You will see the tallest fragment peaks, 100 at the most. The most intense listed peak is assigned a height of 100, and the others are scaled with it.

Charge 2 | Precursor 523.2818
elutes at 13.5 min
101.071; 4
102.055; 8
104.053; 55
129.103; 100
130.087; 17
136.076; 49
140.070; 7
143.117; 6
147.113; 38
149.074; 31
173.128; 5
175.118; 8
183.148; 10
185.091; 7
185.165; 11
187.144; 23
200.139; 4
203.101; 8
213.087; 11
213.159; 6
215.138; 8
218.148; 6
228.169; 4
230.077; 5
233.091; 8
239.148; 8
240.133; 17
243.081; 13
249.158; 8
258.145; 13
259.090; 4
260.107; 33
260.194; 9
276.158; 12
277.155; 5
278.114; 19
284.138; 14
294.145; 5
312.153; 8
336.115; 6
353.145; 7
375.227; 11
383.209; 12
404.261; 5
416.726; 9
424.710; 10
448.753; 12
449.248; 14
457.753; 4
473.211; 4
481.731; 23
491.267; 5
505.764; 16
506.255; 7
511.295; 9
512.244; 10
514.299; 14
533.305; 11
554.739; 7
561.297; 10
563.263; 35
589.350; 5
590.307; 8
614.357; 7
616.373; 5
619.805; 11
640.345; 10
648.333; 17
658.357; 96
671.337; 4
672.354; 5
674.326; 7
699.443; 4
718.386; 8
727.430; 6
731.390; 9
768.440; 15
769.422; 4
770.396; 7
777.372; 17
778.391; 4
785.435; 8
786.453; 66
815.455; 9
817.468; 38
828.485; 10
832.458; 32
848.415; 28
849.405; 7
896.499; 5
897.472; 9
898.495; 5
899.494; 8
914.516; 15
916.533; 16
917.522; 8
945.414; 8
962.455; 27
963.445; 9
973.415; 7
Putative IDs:
1) MQKPWVEK, probability 99%
Mods: none; Elemental formula: C48H76N12O12S; Intensity explained: 42%; Backbone bonds with an ion: 7 of 7; Source protein: Replication factor C small subunit (rfcS, Q6M044); Position in protein: 1-8; Species: Methanococcus maripaludis
Fragment annotation: 129.10 y1-18; 658.36 y5; 786.45 y6; 104.05 imm M; 147.11 y1; 260.11 b2; 130.09 y1-17; 768.44 y6-18; 914.52 y7; 449.25 y7-17^2+; 258.15 y2-18; 243.08 b2-17; 276.16 y2; 383.21 int. PWV; 448.75 y7-18^2+; 375.23 y3; 640.35 y5-18; 561.30 y4; 897.47 y7-17; 102.06 imm E; 770.40 b6; 896.50 y7-18; 769.42 y6-17; 671.34 b5; 101.07 imm Q; 457.75 y7^2+
Looks chimeric with: ETVIYNAEDEKTR/3 at m/z 523.26, with 175.12 y1; 404.26 y3; 533.31 y4; 648.33 y5; 777.37 y6; 848.42 y7; 962.46 y8

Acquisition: Organisms in this study: Nitratidesulfovibrio vulgaris str. Hildenborough and Methanococcus maripaludis S2. Experimental condition: treatment: monoculture; material: whole cells; medium: CCMA medium, anaerobic, 37 °C; time: stationary phase. The peptides come from proteins digested with trypsin. The mass spectrometer used was Orbitrap Exploris 480, with HCD as the fragmentation method.